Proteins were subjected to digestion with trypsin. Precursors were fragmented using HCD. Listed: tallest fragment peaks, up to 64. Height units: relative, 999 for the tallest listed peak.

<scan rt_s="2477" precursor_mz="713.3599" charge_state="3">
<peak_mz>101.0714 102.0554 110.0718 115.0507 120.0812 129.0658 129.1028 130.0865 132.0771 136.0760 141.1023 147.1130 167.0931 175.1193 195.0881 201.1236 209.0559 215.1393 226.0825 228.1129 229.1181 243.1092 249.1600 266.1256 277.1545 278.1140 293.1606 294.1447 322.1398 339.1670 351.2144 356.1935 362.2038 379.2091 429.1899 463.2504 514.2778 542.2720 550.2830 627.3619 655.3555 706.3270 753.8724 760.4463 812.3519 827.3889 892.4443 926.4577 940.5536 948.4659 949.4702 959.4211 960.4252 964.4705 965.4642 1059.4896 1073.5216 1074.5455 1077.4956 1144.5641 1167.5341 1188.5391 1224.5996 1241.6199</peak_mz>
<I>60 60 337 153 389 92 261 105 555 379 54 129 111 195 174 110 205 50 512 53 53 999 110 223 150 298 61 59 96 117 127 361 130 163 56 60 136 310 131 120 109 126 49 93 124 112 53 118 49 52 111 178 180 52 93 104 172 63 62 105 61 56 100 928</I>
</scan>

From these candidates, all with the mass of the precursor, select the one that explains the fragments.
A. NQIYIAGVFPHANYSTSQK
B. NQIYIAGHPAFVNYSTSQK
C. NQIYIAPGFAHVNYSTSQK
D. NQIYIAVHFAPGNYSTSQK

Answer: B (NQIYIAGHPAFVNYSTSQK). For the b and y ions, the match counts are 8 for A, 12 for B, 9 for C and 8 for D.

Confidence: 99%
Peaks accounted for: [(101.07, "imm. Q"), (110.07, "imm. H"), (120.08, "imm. F"), (129.07, "int. AG"), (129.10, "y1-H2O"), (130.09, "y1-NH3"), (136.08, "imm. Y"), (147.11, "y1"), (167.09, "int. GH-CO"), (195.09, "int. GH"), (226.08, "b2-NH3"), (243.11, "b2"), (249.16, "int. IY-CO"), (266.13, "int. AGH"), (277.15, "int. IY"), (278.11, "int. NY"), (339.17, "b3-NH3"), (356.19, "b3"), (362.20, "y3"), (379.21, "int. IAGH"), (463.25, "y4"), (550.28, "y5"), (753.87, "y14++"), (827.39, "y7"), (926.46, "y8"), (1073.52, "y9"), (1144.56, "y10"), (1224.60, "y11-NH3"), (1241.62, "y11")]